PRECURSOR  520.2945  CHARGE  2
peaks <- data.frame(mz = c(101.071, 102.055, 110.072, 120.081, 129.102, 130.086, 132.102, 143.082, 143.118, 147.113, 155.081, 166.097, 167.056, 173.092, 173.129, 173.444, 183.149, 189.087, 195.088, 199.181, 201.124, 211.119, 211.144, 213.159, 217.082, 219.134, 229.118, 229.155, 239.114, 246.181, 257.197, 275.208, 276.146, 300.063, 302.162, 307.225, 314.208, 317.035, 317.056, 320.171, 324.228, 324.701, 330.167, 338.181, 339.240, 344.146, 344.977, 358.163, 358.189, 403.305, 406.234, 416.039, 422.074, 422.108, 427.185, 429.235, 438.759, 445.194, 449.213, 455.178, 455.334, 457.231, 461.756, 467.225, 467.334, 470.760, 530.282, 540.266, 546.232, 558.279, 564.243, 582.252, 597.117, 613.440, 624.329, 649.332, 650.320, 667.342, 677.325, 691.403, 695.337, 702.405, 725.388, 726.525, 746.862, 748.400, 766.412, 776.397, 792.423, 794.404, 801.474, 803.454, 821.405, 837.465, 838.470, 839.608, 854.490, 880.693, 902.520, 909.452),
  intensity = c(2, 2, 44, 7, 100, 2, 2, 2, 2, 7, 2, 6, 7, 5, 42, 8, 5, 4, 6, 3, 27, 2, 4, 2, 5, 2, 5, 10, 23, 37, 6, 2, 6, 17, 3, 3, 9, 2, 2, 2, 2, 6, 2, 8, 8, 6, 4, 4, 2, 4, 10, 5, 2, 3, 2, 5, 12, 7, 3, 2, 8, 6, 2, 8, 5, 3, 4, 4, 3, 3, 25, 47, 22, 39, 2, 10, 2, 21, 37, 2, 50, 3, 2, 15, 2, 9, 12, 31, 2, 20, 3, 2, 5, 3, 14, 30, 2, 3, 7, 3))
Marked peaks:
mz,ion
246.181,y2 +KV
702.405,y6
801.474,y7 +V
902.520,y8 +T
239.114,b2 +HT
338.181,b3 +V
467.225,b4 +E
582.252,b5 +D
695.337,b6 +L
794.404,b7 +V
461.756,b8^2 +K
229.155,y2-NH3
320.171,b3-H2O
449.213,b4-H2O
564.243,b5-H2O
677.325,b6-H2O
776.397,b7-H2O
211.119,a2
667.342,a6
766.412,a7
330.167,internal TVE
344.146,internal VED
358.163,internal EDL
445.194,internal TVED
457.231,internal VEDL
102.055,imm E
110.072,imm H
Putative peptide: HTVEDLVKV
Conf.: confident
Alternative assignments: none close
Modified residues: none; Chemical formula: C46H78N12O15; Calculated monoisotopic mass: 1038.5710 Da; Intensity explained: 42%; From protein: DNA polymerase epsilon catalytic subunit A (POLE, Q07864); Residues: 158-166; Protein's organism: Homo sapiens; Order not fixed by the main ion series: none

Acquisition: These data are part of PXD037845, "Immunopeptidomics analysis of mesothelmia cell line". The sample is from Homo sapiens. No protease was used to prepare these peptides. Tandem mass spectra were obtained on Orbitrap Fusion.